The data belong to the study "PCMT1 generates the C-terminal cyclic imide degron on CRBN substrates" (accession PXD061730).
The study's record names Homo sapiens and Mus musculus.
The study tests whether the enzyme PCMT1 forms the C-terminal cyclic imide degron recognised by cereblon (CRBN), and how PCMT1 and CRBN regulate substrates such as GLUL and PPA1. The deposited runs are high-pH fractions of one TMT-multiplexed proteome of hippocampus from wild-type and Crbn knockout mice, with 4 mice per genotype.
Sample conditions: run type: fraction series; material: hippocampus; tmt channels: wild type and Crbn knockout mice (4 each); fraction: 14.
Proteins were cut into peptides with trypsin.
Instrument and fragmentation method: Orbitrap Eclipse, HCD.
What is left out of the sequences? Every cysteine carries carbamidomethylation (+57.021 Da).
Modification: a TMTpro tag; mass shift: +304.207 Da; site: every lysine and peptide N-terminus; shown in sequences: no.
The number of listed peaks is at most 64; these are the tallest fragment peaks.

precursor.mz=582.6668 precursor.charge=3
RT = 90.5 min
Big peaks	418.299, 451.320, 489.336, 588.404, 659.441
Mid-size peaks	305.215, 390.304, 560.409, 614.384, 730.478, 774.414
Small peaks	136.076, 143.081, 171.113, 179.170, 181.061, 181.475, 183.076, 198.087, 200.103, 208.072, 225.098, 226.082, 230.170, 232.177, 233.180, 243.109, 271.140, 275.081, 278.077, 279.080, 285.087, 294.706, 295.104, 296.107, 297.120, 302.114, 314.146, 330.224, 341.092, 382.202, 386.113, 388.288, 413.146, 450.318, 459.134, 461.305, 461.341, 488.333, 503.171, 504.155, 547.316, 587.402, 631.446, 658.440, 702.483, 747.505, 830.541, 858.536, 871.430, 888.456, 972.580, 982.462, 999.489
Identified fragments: 451.320 (y1 +K), 614.384 (y2 +Y), 774.414 (y3 +C), 888.456 (y4 +N), 418.299 (b1 +I), 489.336 (b2 +A), 588.404 (b3 +V), 659.441 (b4 +A), 730.478 (b5 +A), 858.536 (b6 +Q), 972.580 (b7 +N), 871.430 (y4-NH3), 999.489 (y5-NH3), 390.304 (a1), 461.341 (a2), 560.409 (a3), 631.446 (a4), 702.483 (a5), 830.541 (a6), 143.081 (AA internal), 171.113 (AV internal), 200.103 (AQ internal), 243.109 (QN internal), 271.140 (AAQ internal), 275.081 (NC internal), 314.146 (AQN internal), 136.076 (Y immonium), 305.215 (tag ion)
ID: IAVAAQNCYK
Posterior probability: 0.99
Modified residues: only the fixed ones
Formula: C65[13C]14H130N16[15N]4O21S
Matched intensity: 85%
Bond coverage: 9 of 9
Neutral mass: 1744.979 Da
Order taken from the database: none